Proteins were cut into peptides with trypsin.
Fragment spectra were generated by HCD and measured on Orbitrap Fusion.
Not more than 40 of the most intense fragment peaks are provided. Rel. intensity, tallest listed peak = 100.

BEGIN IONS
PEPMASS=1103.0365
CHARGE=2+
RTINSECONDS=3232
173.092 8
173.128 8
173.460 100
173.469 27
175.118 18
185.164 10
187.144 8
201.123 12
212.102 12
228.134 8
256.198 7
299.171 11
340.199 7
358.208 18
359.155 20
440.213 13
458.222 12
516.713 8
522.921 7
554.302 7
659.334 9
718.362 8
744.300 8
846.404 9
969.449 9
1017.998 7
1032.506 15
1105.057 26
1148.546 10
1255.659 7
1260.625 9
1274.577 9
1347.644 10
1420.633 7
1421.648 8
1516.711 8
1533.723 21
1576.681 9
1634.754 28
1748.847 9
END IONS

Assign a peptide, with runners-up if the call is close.
TAADVLTGESLDSVEYHEIR - confident, 99%

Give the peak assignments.
175.118 y1; 554.302 y4; 846.404 y6; 1032.506 y8; 1260.625 y10; 1347.644 y11; 1533.723 y13; 1634.754 y14; 173.092 b2; 359.155 b4; 458.222 b5; 440.213 b5-H2O